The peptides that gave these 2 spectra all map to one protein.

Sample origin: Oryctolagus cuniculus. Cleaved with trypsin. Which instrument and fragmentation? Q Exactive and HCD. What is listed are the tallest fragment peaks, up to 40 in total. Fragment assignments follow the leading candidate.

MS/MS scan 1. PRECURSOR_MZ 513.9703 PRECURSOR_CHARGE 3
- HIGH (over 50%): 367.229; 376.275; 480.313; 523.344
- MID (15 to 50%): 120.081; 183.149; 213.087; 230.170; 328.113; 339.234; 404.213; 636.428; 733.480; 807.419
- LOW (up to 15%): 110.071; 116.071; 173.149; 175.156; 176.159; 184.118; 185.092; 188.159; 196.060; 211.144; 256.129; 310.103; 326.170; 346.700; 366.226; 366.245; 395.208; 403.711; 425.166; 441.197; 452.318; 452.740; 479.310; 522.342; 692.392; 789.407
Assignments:
376.275: y1 +K[TMT6plex]
523.344: y2 +F
636.428: y3 +L
733.480: y4 +P
367.229: b1 +[TMT6plex]-H
184.118: b1^2+
480.313: b2 +L
692.392: b4 +PD
346.700: b4^2+
807.419: b5 +D
404.213: b5^2+
452.740: b6^2+ +P
789.407: b5-H2O
395.208: b5-H2O^2+
339.234: a1
452.318: a2
183.149: internal LP-CO
185.092: internal PD-CO
211.144: internal LP
213.087: internal PD
326.170: internal LPD
328.113: internal PDD
425.166: internal PDDP
441.197: internal LPDD
110.071: imm. H
120.081: imm. F
230.170: cleaved tag
Best match: [TMT6plex]-HLPDDPLFK[TMT6plex]
Estimated confidence: 0.99
Lower-ranked matches: none close

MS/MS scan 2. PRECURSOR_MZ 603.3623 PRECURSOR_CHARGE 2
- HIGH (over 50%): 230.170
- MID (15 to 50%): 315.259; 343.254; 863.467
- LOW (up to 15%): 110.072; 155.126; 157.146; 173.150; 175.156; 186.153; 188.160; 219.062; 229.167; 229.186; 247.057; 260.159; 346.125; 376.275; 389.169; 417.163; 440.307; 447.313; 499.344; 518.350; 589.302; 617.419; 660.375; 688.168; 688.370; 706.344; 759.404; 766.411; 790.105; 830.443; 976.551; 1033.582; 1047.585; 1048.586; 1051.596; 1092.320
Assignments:
376.275: y1 +K[TMT6plex]
447.313: y2 +A
518.350: y3 +A
617.419: y4 +V
766.411: y5 +C[Methylthio]
863.467: y6 +P
343.254: b1 +[TMT6plex]-L
440.307: b2 +P
589.302: b3 +C[Methylthio]
688.370: b4 +V
759.404: b5 +A
830.443: b6 +A
315.259: a1
660.375: a4
219.062: internal PC[Methylthio]-CO
247.057: internal PC[Methylthio]
346.125: internal PC[Methylthio]V
417.163: internal PC[Methylthio]VA
230.170: cleaved tag
Best match: [TMT6plex]-LPC[Methylthio]VAAK[TMT6plex]
Estimated confidence: 0.99
Lower-ranked matches: none close

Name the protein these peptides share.
Citrate synthase (CS, A0A5F9DU85).

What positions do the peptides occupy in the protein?
LPCVAAK (209-215), HLPDDPLFK (367-375).

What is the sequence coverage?
That is 16 of 466 residues, so 3%.